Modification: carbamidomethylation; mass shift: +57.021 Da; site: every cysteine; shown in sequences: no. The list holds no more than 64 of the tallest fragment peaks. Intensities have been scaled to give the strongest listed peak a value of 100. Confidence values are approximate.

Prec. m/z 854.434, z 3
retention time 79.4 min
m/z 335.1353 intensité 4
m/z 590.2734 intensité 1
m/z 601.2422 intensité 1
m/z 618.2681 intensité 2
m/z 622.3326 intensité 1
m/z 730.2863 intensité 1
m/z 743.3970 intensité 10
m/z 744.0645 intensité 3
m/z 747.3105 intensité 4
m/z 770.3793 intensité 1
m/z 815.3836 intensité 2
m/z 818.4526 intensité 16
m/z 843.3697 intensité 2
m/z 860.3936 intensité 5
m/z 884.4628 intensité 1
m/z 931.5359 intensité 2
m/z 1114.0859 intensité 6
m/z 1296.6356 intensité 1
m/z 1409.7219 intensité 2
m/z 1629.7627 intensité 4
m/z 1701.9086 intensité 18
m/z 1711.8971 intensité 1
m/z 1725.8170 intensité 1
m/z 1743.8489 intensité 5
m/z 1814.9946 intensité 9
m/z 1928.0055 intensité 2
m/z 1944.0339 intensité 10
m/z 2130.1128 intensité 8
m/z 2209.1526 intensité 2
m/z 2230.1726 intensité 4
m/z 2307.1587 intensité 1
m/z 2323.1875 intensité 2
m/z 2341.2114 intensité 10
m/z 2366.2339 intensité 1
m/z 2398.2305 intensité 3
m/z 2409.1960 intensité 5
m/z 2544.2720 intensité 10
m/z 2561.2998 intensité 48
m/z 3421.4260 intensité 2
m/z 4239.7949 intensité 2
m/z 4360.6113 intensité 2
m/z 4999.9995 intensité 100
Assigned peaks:
622.3326 → y5
818.4526 → y7 +PV
931.5359 → y8 +I
1701.9086 → y14
1814.9946 → y15 +I
1944.0339 → y16 +E
2130.1128 → y17 +W
1114.0859 → y18^2 +P
2341.2114 → y19 +N
2398.2305 → y20 +G
335.1353 → b3 +YGN
618.2681 → b5 +PW
747.3105 → b6 +E
860.3936 → b7 +I
1743.8489 → b14
2209.1526 → y18-H2O
2323.1875 → y19-H2O
601.2422 → b5-NH3
730.2863 → b6-NH3
843.3697 → b7-NH3
590.2734 → a5
2561.2998 → parent
Candidate: YGNPWEIPRPEYQIPVNLYGR
Chance of being right: 99%
Calculated mass: 2560.2863 Da
Explained intensity: 51%

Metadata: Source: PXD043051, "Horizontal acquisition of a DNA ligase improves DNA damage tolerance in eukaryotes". Origin (species): Adineta vaga. Recorded for this sample: material: whole animal soluble protein extract. Proteolytic enzyme: trypsin. Tandem mass spectra were obtained on timsTOF Pro.